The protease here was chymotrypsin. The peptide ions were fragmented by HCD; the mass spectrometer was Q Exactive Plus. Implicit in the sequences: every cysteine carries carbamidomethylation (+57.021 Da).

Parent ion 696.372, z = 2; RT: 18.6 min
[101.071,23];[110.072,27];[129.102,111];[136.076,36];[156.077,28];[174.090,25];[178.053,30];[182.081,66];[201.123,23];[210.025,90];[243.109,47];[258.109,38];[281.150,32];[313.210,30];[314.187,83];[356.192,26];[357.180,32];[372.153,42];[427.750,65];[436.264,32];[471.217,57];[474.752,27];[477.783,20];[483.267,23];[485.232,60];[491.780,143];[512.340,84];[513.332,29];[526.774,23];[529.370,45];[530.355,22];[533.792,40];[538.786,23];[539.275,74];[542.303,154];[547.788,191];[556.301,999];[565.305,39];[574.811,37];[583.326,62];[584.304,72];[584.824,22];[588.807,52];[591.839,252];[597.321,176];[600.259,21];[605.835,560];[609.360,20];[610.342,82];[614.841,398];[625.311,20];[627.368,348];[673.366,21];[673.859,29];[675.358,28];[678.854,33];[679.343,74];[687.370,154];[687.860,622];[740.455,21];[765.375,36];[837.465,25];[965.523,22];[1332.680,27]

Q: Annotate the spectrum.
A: 182.08 [y1], 281.15 [y2], 765.38 [y6], 313.21 [b2], 512.34 [b4], 627.37 [b5], 314.19 [b5²⁺], 740.46 [b6], 427.75 [b7²⁺], 491.78 [b8²⁺], 556.30 [b9²⁺], 605.84 [b10²⁺], 609.36 [b5-H2O], 610.34 [b5-NH3], 837.47 [b7-NH3], 965.52 [b8-NH3], 483.27 [b8-NH3²⁺], 547.79 [b9-NH3²⁺], 597.32 [b10-NH3²⁺], 687.37 [precursor-H2O²⁺], 687.86 [precursor-NH3²⁺], 243.11 [int. NQ], 258.11 [int. QE], 356.19 [int. INQ], 372.15 [int. NQE], 471.22 [int. DINQ], 485.23 [int. INQE], 101.07 [imm(Q)], 136.08 [imm(Y)]

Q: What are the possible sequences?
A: RRAKDINQEVY
Confidence in the match: 99%
Not ruled out: none close

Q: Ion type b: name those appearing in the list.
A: b2, b4, b5, b6, b7, b8, b9 and b10.

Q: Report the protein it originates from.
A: Aconitate hydratase, mitochondrial (ACO2, Q99798), residues 141 to 151.

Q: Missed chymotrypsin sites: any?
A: No, none.